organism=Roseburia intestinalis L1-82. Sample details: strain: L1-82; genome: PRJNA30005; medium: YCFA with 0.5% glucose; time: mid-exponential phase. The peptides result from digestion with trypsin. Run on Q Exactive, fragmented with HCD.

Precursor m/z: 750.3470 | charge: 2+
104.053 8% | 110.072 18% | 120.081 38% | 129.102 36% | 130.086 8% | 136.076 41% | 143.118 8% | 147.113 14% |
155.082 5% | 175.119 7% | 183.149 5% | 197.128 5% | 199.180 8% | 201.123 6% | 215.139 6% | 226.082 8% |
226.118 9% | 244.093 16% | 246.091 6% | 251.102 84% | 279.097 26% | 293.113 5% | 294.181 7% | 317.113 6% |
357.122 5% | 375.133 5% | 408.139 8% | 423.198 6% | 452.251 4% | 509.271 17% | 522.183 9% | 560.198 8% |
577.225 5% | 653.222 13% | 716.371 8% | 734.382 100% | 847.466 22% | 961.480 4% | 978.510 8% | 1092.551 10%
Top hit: DYENMLPQGGTFK
Certainty: 0.99
Modified residues: none
Elemental formula: C66H98N16O22S
Calculated monoisotopic mass: 1498.6762 Da
Precursor mass error: +2.1 ppm
Matched intensity: 85%
Bonds covered: 9 of 12
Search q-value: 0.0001
Fragment annotation: 147.113 [y1] | 294.181 [y2] | 452.251 [y4] | 509.271 [y5] | 734.382 [y7] | 847.466 [y8] | 978.510 [y9] | 1092.551 [y10] | 279.097 [b2] | 408.139 [b3] | 522.183 [b4] | 653.222 [b5] | 129.102 [y1-H2O] | 130.086 [y1-NH3] | 716.371 [y7-H2O] | 961.480 [y9-NH3] | 251.102 [a2] | 226.082 [int(EN-H2O)] | 226.118 [int(PQ)] | 244.093 [int(EN)] | 246.091 [int(NM)] | 293.113 [int(YE)] | 357.122 [int(ENM-H2O)] | 375.133 [int(ENM)] | 104.053 [Imm-M] | 120.081 [Imm-F] | 136.076 [Imm-Y]